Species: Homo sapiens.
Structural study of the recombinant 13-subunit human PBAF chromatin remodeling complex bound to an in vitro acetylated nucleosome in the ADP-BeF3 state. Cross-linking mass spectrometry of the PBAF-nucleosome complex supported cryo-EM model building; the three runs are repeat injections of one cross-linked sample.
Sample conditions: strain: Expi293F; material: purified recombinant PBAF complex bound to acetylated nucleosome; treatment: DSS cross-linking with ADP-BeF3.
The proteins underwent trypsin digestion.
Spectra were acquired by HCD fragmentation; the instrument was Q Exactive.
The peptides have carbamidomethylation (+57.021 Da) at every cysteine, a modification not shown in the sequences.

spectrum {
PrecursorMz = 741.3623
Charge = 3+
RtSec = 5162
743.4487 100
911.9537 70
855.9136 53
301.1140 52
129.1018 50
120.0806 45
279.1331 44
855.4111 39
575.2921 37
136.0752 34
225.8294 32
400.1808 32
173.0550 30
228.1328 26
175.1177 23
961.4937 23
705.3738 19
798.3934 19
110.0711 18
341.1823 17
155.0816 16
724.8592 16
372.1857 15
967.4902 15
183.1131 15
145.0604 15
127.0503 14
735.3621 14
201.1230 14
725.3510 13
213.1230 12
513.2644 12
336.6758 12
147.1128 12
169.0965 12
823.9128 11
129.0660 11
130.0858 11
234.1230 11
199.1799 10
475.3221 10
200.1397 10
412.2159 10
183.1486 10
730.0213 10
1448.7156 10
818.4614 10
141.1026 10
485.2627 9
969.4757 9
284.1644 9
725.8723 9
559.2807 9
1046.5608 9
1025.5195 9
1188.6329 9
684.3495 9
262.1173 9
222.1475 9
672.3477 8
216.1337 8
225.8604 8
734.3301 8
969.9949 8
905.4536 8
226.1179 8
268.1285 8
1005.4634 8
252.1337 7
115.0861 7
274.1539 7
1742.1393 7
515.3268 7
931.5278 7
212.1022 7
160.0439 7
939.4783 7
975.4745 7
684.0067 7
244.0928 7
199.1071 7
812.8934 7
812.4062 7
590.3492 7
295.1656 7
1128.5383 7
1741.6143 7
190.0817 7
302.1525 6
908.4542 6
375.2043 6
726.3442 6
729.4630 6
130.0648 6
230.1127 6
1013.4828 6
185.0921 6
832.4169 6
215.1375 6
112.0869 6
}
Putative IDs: {"GDQVLNFSDAEDLIDDSKLK": "99%"}
Modifications: none
Molecular formula: C95H152N24O37
Precursor mass error: -4.5 ppm
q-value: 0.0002
Source protein: Microspherule protein 1 (MCRS1, Q96EZ8)
Residues: 275-294
Measured neutral mass: 2221.065 Da
Order not shown by the fragments: G1-D2, S8-E11, D12-L13, S17-L19
What each peak is:
120.0806 imm. F
129.1018 y1-H2O
130.0858 y1-NH3
145.0604 a2
147.1128 y1
173.0550 b2
301.1140 b3
372.1857 a4
375.2043 internal LNF
400.1808 b4
475.3221 y4
513.2644 b5
590.3492 y5
705.3738 y6
724.8592 y13²⁺
735.3621 precursor-H2O³⁺
798.3934 y14²⁺
818.4614 y7
855.4111 y15²⁺
855.9136 y15²⁺ 13C
911.9537 y16²⁺
961.4937 y17²⁺
1025.5195 y18²⁺
1046.5608 y9
1448.7156 y13